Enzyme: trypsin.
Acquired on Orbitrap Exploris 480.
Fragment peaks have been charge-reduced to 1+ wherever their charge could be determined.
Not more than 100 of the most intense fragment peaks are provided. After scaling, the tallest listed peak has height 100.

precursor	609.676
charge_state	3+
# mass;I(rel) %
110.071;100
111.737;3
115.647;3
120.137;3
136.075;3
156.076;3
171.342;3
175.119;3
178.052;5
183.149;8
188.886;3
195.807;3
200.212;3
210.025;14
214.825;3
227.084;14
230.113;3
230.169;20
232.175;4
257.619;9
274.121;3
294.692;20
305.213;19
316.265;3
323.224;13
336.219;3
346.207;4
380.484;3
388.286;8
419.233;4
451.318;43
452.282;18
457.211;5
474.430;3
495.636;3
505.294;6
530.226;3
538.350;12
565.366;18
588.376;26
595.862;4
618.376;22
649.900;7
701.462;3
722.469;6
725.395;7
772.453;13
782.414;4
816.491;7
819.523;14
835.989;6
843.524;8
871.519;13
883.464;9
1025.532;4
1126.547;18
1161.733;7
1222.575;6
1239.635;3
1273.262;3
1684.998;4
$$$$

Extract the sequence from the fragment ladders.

The precursor has m/z 609.676 and charge 3+, which gives a neutral mass of 1826.006 Da.

In the y series, reading runs from the C-terminus and begins at water plus a proton (19.018):
y1 451.318: +432.300 = K(+304.21)
y2 588.376: +137.058 = H
y3 701.462: +113.086 = L/I
y4 816.491: +115.029 = D
Gap from the last y ion to MH+: 1010.52 = an open gap

With a proton (1.007) as the starting point, the b ladder from the N-terminus reads:
b1 452.282: +451.275 = F with the terminal +304.21
b2 565.366: +113.084 = L/I
b3 725.395: +160.029 = C(+57.02)
b4 782.414: +57.019 = G
b5 883.464: +101.050 = T
b7 1126.547: +243.083 = a gap (could be D + Q, or E + N, or G + W, in either order)
b8 1239.635: +113.088 = L/I
Gap from the last b ion to MH+ - H2O: 569.37 = a gap (could be H + K(+304.21), in either order)

From b 883.464, y 816.491 and the neutral mass: 128.07 = Q

The sequence assigned to this spectrum is [TMTpro]-FIC[Carbamidomethyl]GTQDLHK[TMTpro], and its computed mass is 1826.001 Da. The ladders do not distinguish L from I.

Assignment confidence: very strong, 99%
Peak labels: Imm-H 110.071, y1 451.318, y2 588.376, y2²⁺ 294.692, cleaved tag 305.213, b7 1126.547, b1 452.282, b2 565.366, b5 883.464, b3 725.395, y4 816.491, b4 782.414, b8 1239.635, y3 701.462, int. IC[Carbamidomethyl] 274.121, int. TQ 230.113